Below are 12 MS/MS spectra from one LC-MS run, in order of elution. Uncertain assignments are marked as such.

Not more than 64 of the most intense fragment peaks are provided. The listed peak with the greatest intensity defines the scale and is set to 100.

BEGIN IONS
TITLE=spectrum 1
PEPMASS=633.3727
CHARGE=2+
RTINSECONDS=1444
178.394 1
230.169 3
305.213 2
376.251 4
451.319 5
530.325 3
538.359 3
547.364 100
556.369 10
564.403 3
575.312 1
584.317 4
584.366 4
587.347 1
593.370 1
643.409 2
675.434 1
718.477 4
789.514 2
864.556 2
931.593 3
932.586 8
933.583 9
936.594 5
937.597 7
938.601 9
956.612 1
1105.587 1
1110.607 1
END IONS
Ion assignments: {"376.251": "b1 +[TMTpro]-A", "643.409": "b4 +GLP", "305.213": "whole tag"}
Interpretation: [TMTpro]-AGLPFGLMR
Estimated probability: 35%
Runners-up: none close
Observed mass: 1264.731 Da

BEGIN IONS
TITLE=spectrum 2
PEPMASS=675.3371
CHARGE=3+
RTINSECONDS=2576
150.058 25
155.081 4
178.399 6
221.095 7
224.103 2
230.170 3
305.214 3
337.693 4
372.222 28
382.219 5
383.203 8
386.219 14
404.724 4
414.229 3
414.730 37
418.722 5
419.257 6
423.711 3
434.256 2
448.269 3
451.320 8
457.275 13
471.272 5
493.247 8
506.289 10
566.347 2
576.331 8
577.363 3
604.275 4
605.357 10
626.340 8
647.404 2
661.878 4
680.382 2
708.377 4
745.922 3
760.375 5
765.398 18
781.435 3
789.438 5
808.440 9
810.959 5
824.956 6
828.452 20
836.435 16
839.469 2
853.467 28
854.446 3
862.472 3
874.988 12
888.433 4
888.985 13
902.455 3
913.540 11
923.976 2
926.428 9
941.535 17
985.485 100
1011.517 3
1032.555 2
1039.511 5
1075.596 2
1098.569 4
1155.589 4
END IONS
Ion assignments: no assignments
Interpretation: unassigned
Observed mass: 2022.989 Da

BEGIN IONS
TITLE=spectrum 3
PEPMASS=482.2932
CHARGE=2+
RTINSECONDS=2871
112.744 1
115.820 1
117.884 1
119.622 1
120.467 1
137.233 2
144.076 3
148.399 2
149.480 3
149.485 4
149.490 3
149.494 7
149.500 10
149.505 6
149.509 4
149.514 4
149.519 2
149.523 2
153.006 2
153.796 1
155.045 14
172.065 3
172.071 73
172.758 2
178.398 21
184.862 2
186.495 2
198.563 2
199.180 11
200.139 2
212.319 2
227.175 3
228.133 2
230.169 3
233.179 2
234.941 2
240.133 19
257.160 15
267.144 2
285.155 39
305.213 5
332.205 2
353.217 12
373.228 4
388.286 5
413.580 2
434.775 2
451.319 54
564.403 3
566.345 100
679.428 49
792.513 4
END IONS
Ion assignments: no assignments
Interpretation: unidentified
Observed mass: 962.572 Da

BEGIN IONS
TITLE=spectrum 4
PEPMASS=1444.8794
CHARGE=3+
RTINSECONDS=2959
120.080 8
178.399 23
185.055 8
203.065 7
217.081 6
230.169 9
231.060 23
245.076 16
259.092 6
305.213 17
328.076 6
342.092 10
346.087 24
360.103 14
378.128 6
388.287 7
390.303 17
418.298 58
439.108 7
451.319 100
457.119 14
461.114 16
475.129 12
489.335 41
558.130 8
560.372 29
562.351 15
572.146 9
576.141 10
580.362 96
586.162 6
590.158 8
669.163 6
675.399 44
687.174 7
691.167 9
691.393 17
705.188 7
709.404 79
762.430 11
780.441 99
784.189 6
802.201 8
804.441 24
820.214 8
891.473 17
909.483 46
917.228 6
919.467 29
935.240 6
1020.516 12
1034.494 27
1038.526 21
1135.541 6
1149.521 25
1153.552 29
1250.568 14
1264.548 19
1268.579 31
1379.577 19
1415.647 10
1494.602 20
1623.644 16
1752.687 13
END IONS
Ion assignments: no assignments
Interpretation: no confident match
Observed mass: 4331.616 Da
Several fragments fit a peptide of similar m/z: [TMTpro]-LAADEDDDDDDEEDDDEDDDDDDFDDEEAEEK[TMTpro] (3+, m/z 1444.55): y1 451.319, b2 489.335, b3 560.372, y2 580.362, b4 675.399, y3 709.404, y4 780.441, b5 804.441, y5 909.483, b6 919.467, b7 1034.494, y6 1038.526, b8 1149.521, y7 1153.552, b9 1264.548, y8 1268.579, b10 1379.577, y9 1415.647, b11 1494.602, b12 1623.644, b13 1752.687

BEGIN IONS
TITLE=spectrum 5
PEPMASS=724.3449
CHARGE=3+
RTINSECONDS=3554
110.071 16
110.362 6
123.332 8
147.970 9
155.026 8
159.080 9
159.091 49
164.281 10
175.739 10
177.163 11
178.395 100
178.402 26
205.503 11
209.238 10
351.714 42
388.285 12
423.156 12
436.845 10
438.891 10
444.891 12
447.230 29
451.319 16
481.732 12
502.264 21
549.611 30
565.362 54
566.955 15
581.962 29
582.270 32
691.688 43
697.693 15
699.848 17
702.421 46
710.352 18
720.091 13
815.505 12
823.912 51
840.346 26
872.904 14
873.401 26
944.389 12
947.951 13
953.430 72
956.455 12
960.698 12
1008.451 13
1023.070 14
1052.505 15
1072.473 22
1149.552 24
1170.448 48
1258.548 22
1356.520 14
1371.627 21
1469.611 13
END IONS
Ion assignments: {"451.319": "y1 +K[TMTpro]", "565.362": "y2 +N", "702.421": "y3 +H", "351.714": "y3++", "815.505": "y4 +L", "1170.448": "b10", "1356.520": "b11 +W", "1469.611": "b12 +L", "1072.473": "b10-H3PO4", "1258.548": "b11-H3PO4", "1371.627": "b12-H3PO4", "691.688": "prec-H3PO4+++", "110.071": "imm H", "159.091": "imm W"}
Interpretation: [Acetyl]-ASMRES[Phospho]DTGLWLHNK[TMTpro]
Estimated probability: 20%
Runners-up: [Acetyl]-AS[Phospho]MRESDTGLWLHNK[TMTpro] - 10%; [Acetyl]-ASMRESDT[Phospho]GLWLHNK[TMTpro] - 10%
Too few site-determining ions to place the modification firmly.
Observed mass: 2170.013 Da

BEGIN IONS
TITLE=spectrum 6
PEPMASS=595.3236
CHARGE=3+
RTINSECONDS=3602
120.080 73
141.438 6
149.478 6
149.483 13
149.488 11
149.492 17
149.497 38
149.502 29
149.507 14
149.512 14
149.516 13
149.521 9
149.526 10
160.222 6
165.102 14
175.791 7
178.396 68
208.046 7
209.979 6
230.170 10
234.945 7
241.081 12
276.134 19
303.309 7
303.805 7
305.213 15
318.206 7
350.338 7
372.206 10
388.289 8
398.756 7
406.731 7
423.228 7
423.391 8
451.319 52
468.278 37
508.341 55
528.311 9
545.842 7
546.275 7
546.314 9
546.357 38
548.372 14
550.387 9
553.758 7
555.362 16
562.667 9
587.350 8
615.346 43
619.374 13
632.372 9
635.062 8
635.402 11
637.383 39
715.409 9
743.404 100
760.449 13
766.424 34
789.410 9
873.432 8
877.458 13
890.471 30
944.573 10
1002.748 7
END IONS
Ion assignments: {"451.319": "y1 +K[TMTpro]", "508.341": "y2 +G", "637.383": "y3 +E", "766.424": "y4 +E", "468.278": "b1 +[TMTpro]-Y", "615.346": "b2 +F", "743.404": "b3 +Q", "890.471": "b4 +F", "619.374": "y3-H2O", "877.458": "y5-NH3", "587.350": "a2", "715.409": "a3", "276.134": "internal-FQ", "120.080": "imm F", "305.213": "whole tag"}
Interpretation: [TMTpro]-YFQFQEEGK[TMTpro]
Estimated probability: 99%
Runners-up: none close
Mods: a TMTpro tag on the N-terminus and a TMTpro tag on K9 | Bond coverage: 8 of 8 | Observed mass: 1782.949 Da | Order not fixed by the main ion series: none

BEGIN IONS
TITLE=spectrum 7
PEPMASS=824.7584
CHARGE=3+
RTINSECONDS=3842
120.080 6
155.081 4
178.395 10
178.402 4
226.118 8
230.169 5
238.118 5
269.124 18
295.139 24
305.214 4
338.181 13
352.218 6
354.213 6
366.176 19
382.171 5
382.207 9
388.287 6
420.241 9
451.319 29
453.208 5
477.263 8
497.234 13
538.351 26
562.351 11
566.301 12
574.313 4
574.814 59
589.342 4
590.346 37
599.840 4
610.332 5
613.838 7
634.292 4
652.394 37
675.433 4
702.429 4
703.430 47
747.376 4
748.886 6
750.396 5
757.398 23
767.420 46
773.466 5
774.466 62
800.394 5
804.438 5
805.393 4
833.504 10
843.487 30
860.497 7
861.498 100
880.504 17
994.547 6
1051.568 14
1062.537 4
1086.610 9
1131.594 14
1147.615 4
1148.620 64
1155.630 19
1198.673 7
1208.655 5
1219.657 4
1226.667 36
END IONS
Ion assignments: no assignments
Interpretation: unknown
Observed mass: 2471.253 Da

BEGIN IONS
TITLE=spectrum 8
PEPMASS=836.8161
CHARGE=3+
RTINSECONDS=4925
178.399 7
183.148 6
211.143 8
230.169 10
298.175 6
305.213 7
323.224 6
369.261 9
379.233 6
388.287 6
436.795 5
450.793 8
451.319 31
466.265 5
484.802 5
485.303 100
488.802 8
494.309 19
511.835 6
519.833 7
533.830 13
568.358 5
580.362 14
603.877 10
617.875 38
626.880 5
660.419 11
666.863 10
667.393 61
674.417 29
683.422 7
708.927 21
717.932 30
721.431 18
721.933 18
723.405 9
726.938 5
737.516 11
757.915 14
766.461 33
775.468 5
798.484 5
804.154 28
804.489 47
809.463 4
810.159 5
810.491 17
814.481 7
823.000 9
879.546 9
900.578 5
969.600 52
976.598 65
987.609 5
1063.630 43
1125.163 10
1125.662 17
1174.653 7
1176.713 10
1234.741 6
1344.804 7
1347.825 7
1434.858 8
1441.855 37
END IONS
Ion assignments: no assignments
Interpretation: unassigned
Observed mass: 2507.426 Da

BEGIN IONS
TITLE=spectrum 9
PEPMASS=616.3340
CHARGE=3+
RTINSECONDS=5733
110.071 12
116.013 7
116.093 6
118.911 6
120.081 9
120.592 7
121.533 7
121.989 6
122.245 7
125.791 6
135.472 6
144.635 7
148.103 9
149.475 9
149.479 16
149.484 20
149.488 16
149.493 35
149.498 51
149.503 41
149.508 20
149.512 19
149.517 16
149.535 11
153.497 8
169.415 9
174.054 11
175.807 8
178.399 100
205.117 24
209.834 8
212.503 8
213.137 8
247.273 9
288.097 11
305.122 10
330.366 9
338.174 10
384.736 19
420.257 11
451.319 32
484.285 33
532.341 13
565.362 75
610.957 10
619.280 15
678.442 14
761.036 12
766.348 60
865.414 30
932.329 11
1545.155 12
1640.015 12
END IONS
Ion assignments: no assignments
Interpretation: no confident match
Observed mass: 1845.980 Da

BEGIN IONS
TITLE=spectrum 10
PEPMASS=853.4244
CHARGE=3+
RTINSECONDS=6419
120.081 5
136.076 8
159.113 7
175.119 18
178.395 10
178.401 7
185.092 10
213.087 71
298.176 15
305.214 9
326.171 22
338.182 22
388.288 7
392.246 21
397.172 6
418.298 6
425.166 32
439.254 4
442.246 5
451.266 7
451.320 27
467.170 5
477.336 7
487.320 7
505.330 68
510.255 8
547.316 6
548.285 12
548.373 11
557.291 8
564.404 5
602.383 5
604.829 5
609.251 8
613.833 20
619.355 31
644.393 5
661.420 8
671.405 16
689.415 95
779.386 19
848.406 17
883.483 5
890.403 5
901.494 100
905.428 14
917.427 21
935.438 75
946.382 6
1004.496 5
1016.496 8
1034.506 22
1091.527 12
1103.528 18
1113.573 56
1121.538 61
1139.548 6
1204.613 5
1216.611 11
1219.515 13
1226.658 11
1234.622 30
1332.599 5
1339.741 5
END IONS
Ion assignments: no assignments
Interpretation: unknown
Observed mass: 2557.251 Da

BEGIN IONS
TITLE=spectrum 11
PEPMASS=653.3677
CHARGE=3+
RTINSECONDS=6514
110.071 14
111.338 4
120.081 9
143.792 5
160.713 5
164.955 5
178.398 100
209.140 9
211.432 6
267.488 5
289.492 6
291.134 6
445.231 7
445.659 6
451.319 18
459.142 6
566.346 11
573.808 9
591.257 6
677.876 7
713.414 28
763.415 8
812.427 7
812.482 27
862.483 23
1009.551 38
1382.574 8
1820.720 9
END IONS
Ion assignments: {"451.319": "y1 +K[TMTpro]", "566.346": "y2 +D", "713.414": "y3 +F", "812.482": "y4 +V", "763.415": "b4", "862.483": "b5 +V", "1009.551": "b6 +F", "573.808": "b7++ +H", "110.071": "imm H", "120.081": "imm F"}
Interpretation: [TMTpro]-IEDTVFHVFDK[TMTpro]
Estimated probability: 99%
Runners-up: none close
Mods: a TMTpro tag on the N-terminus and a TMTpro tag on K11 | Bond coverage: 7 of 10 | Observed mass: 1957.081 Da | Order not fixed by the main ion series: I1-T4

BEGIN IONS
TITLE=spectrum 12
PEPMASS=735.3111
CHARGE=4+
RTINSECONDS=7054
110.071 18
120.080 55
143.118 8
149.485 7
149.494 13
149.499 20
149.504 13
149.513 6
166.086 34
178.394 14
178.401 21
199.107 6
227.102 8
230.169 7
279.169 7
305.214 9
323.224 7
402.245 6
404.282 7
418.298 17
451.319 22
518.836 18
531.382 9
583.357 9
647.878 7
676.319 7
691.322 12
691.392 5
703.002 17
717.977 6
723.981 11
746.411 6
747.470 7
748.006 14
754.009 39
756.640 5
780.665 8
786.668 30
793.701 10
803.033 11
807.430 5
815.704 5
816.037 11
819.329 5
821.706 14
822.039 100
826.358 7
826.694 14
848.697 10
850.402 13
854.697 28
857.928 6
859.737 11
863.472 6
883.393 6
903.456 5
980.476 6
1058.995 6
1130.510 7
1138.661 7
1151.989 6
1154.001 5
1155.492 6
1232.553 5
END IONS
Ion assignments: no assignments
Interpretation: not identified
Observed mass: 2937.215 Da

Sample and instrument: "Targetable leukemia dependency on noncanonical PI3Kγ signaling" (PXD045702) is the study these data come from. The sample was sourced from Homo sapiens. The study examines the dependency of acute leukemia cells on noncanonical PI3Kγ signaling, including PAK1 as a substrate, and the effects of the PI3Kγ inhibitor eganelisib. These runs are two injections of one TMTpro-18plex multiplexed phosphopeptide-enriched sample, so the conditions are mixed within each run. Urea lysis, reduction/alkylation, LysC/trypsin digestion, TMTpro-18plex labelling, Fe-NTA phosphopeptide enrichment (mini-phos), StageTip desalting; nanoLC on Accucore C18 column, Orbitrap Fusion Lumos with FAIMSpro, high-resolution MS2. Experimental condition: extract: phosphopeptide enrichment (Fe-NTA). The protein sample was treated with trypsin for digestion. Mass spectrometer: Orbitrap Fusion Lumos. Fragmentation method: HCD.